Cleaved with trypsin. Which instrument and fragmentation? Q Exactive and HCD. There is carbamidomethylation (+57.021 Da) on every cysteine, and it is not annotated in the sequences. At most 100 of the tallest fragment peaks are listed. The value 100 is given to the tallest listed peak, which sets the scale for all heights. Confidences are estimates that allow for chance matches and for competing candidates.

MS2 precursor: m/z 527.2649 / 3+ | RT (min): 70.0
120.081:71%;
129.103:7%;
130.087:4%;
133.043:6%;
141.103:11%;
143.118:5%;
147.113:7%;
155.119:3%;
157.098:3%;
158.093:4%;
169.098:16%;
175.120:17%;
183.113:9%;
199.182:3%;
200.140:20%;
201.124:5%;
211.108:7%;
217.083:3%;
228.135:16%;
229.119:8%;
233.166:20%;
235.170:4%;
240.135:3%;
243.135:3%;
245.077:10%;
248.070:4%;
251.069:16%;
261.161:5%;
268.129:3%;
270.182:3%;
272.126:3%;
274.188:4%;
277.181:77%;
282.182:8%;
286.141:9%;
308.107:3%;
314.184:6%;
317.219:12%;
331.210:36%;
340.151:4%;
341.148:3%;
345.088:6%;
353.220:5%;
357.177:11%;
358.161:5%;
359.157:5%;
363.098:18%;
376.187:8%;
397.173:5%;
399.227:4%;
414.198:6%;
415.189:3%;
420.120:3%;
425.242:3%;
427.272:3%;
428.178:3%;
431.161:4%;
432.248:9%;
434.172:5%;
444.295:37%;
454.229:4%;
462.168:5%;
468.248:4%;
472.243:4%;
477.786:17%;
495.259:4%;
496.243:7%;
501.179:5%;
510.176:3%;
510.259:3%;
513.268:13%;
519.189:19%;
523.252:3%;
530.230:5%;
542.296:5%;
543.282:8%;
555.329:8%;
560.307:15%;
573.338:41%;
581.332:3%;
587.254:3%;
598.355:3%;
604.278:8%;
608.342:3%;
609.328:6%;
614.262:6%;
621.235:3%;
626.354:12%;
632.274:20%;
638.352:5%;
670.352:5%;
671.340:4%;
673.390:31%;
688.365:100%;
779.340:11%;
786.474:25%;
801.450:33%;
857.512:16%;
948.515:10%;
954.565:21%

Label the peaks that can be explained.
y1 at 175.120, y2 at 274.188, y3 at 331.210, y4 at 444.295, y5 at 573.338, y6 at 688.365, y7 at 801.450, y8 at 948.515, b2 at 248.070, b3 at 363.098, b4 at 462.168, b5 at 519.189, b6 at 632.274, b7 at 779.340, y1-NH3 at 158.093, y3-NH3 at 314.184, y4-NH3 at 427.272, y5-H2O at 555.329, y6-H2O at 670.352, y6-NH3 at 671.340, b3-H2O at 345.088, b5-H2O at 501.179, b6-H2O at 614.262, a1 at 133.043, a4 at 434.172, a6 at 604.278, internal VG-CO at 129.103, internal VG at 157.098, internal ID-CO at 201.124, internal DE-CO at 217.083, internal ID at 229.119, internal IF-CO at 233.166, internal EL at 243.135, internal DE at 245.077, internal IF at 261.161, internal VGI at 270.182, internal DVG at 272.126, internal IDE-H2O at 340.151, internal IDE at 358.161, internal SDVG at 359.157, internal FID at 376.187, internal ELGV at 399.227, Imm-F at 120.081

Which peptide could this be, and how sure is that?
{"CSDVGIFIDELGVR": "secure, 99%"}
Probable co-eluting peptide: NLEVGIPALLQDGIK, charge 3, m/z 527.31; its peaks: y1 at 147.113, b2 at 228.135, y3 at 317.219, b3 at 357.177, y4 at 432.248, b5 at 513.268, y5 at 560.307, b6 at 626.354, y6 at 673.390, y7 at 786.474, y8 at 857.512, y9 at 954.565